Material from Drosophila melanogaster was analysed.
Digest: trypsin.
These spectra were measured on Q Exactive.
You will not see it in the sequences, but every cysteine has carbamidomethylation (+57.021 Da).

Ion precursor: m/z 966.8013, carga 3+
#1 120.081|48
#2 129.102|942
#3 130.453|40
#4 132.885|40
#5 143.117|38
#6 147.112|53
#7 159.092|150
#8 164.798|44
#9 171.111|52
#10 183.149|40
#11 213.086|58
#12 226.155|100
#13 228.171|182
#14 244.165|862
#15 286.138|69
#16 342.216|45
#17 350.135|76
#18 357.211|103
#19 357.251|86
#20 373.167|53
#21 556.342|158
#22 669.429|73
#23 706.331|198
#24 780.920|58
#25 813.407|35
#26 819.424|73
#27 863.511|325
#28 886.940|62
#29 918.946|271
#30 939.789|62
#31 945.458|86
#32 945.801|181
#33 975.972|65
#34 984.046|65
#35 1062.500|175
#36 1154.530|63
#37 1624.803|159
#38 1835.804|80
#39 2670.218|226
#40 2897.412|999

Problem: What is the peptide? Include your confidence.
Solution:
1. VKESFDIENPDWEDAM[Oxidation]LGHIAQLPK (0.99)

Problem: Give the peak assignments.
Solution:
| m/z | ion |
|---|---|
| 147.112 | y1 |
| 244.165 | y2 |
| 357.251 | y3 |
| 556.342 | y5 |
| 669.429 | y6 |
| 863.511 | y8 |
| 1624.803 | y14 |
| 918.946 | y16^2 |
| 975.972 | y17^2 |
| 1154.530 | y20^2 |
| 228.171 | b2 |
| 357.211 | b3 |
| 706.331 | b6 |
| 819.424 | b7 |
| 1062.500 | b9 |
| 129.102 | y1-18 |
| 226.155 | y2-18 |
| 143.117 | int. LG-28 |
| 171.111 | int. LG |
| 213.086 | int. PD |
| 350.135 | int. SFD |
| 120.081 | imm(F) |
| 159.092 | imm(W) |

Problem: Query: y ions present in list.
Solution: y1, y2, y3, y5, y6, y8, y14, y16, y17 and y20.

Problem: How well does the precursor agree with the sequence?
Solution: A theoretical m/z of 966.8041 puts the error at -2.9 ppm.

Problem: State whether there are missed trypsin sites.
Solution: Cleavage did not occur after K2; the total is 1.